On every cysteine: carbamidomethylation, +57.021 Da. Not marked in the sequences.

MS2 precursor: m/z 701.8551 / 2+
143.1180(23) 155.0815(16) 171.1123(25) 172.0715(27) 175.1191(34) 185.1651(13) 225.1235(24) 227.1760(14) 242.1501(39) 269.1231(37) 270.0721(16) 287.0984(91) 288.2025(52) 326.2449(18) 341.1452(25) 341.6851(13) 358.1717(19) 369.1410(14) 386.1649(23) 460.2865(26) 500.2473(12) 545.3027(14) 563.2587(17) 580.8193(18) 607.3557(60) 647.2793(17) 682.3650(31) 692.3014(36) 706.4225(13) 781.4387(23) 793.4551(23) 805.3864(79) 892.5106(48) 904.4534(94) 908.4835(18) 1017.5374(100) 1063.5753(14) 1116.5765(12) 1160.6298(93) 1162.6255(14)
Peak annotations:
175.1191	y1 +R
288.2025	y2 +L
563.2587	y4 +CN[Deamidated]
692.3014	y5 +E
805.3864	y6 +I
904.4534	y7 +V
1017.5374	y8 +L
172.0715	b2 +GN
287.0984	b3 +D
386.1649	b4 +V
270.0721	b3-NH3
369.1410	b4-NH3
358.1717	a4
326.2449	internal LVI
ID: GNDVLVIECN[Deamidated]LR (confidence 0.99)
PTMs: deamidation on N10
Theoretical neutral mass: 1401.6922 Da
Error: +2.4 ppm
Intensity explained: 48%
Backbone bonds with an ion: 9 of 11
Residues whose order the peaks leave open: G1-N2, C9-N10

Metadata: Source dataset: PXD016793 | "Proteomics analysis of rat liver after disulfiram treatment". The material is from Rattus norvegicus. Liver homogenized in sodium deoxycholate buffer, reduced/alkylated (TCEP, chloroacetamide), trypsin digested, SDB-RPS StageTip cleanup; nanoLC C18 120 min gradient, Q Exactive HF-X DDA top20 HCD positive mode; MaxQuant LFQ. Recorded for this sample: strain: Sprague-Dawley; material: liver; treatment: none (standard diet alone); dose: 0 mg/kg body weight; medium: standard diet; time: 12 weeks. The peptides come from proteins digested with trypsin. The fragments were produced by HCD.